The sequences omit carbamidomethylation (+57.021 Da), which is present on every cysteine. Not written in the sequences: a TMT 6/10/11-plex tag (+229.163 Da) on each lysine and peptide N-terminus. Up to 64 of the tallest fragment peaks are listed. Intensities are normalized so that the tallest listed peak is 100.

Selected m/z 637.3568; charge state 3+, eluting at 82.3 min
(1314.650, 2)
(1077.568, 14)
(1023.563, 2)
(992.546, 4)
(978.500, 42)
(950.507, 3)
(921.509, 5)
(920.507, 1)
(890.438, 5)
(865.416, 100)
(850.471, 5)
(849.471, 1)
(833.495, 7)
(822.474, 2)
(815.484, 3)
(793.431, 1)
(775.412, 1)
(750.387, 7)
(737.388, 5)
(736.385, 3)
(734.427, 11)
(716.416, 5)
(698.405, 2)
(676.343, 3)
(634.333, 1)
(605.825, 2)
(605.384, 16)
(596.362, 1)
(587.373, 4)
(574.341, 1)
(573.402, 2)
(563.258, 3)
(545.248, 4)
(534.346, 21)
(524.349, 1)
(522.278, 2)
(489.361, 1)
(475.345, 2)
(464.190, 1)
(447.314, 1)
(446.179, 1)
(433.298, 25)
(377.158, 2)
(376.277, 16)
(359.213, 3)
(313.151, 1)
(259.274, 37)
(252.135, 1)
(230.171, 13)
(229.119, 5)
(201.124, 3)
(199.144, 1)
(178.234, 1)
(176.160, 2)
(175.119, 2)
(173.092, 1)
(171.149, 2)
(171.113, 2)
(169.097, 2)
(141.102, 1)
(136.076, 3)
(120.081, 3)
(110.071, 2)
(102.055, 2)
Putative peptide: EYDIDIVVEATGK [0.99]
Calculated mass: 1909.0450 Da | Mass error: +1.9 ppm | Intensity explained: 72% | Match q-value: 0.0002 | Protein match: Glyceraldehyde-3-phosphate dehydrogenase 2 (gapB, O34425) | Position in protein: 87-99 | Taxon: Bacillus subtilis | Order not fixed by the main ion series: D3-I4
Fragment matches: 865.416 = b5 | 978.500 = b6 | 433.298 = y2 | 534.346 = y3 | 605.384 = y4 | 376.277 = y1 | 1077.568 = b7 | 230.171 = intact tag | 734.427 = y5 | 833.495 = y6 | 750.387 = b4 | 716.416 = y5-H2O | 229.119 = int(DI) | 587.373 = y4-H2O | 136.076 = Y immonium | 201.124 = int(DI-CO) | 359.213 = b1 | 950.507 = a6 | 815.484 = y6-H2O | 522.278 = b2 | 171.149 = int(VV-CO) | 102.055 = E immonium | 173.092 = int(AT) | 199.144 = int(VV)

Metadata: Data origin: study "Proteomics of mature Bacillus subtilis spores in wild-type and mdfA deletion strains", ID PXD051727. Sample origin: Bacillus subtilis PY79. Spores lysed in 8 M urea, reduced with TCEP, alkylated with chloroacetamide, digested with LysC and trypsin, C18 desalted, TMT10plex labelled, high-pH reversed-phase fractionated into 8 fractions; nano-UPLC C18 with Orbitrap Fusion Lumos HCD data-dependent acquisition. Conditions of this sample: strain: PY79; material: mature spores; extract: high pH reversed-phase peptide fraction; fraction: 2. Peptides were generated by digestion with trypsin.